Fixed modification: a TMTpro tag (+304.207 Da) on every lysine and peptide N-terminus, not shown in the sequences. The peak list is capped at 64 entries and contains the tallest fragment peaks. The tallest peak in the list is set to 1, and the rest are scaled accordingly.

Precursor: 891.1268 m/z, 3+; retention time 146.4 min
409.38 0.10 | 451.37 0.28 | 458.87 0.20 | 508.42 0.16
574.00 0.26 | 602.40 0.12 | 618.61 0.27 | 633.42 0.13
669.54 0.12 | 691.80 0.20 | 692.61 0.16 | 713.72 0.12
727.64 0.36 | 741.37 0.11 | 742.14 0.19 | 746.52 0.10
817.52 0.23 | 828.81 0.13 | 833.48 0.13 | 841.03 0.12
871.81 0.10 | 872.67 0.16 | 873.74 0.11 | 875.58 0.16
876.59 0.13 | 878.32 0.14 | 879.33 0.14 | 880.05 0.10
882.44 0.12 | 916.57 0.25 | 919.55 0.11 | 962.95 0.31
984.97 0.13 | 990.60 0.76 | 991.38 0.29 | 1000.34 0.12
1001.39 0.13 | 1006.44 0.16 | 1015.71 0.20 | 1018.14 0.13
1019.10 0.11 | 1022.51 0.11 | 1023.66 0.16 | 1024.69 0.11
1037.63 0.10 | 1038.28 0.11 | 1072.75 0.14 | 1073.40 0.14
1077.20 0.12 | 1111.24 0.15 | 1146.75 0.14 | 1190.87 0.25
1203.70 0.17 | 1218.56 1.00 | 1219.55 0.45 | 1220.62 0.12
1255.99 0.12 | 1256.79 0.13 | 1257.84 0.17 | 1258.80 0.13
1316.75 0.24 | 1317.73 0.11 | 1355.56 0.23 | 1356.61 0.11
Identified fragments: y7 (1006.44), y9 +PD (1218.56), y10 +H (1355.56), y13^2 +MGL (828.81), y18^2 (1077.20), b3 +VDN (633.42), b4 +L (746.52), b5 +A (817.52), b6 +V (916.57), b7 +V (1015.71), b8 +M (1146.75), b9 +G (1203.70), b10 +L (1316.75), b11^2 +H (727.64), b13^2 +PD (833.48), y3 or b7^2 (508.42), y9+i (1219.55), b10+i (1317.73), y10+i (1356.61)
Proposed sequence: VDNLAVVMGLHPDYFTSFWR 99%
Modifications: only the fixed ones
Mass error: -0.1 ppm
Intensity explained: 37%
Bonds covered: 11 of 19
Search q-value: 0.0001
Precursor neutral mass: 2670.359 Da

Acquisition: The sample analysed here came from Homo sapiens. The proteins underwent trypsin digestion. Measured on Orbitrap Fusion Lumos (CID). MS2 resolution: low (0.5 m/z tolerance).